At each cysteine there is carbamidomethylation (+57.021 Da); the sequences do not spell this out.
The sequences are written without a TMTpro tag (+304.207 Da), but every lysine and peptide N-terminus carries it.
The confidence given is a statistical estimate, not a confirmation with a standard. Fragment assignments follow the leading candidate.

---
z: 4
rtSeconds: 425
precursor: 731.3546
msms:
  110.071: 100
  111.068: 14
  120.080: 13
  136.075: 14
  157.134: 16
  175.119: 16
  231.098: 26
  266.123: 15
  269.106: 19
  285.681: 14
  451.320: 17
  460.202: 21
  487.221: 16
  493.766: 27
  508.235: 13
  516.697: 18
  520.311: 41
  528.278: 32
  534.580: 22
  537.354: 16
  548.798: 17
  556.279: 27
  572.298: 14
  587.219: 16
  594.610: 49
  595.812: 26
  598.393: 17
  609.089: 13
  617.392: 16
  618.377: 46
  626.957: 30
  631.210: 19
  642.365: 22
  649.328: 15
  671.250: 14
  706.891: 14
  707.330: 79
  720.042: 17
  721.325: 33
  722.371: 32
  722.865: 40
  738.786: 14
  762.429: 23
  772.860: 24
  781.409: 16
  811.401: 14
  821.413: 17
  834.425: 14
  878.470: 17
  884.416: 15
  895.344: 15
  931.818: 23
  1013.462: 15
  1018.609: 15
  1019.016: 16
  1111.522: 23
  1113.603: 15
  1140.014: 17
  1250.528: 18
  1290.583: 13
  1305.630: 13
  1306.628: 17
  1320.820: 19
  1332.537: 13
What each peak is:
- Imm-H, 110.071
- b10^2, 707.330
- b2, 520.311
- b7-H2O^2, 528.278
- b6^2, 493.766
- b11^2, 772.860
- b4, 762.429
- y1, 451.320
- y2, 598.393
- y6-NH3^2, 548.798
- y6, 1113.603
- Imm-F, 120.080
Ranking:
  SQLESHSDQN[Ammonia-loss]MHQAEEWFK: 0.25
  SQLESHSDQ[Ammonia-loss]NMHQAEEWFK: 0.15
  anything else: 0.60
The doubt is over which residue is modified.
Observed mass: 2921.389 Da

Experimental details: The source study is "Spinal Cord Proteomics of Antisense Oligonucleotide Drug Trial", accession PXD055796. The sample is from Homo sapiens. Recorded for this sample: run type: fraction series; material: spinal cord tissue; extract: high-pH reversed-phase peptide fraction; fraction: 55. Proteins were proteolysed with trypsin. Instrument used: Orbitrap Astral. Fragmentation used: HCD.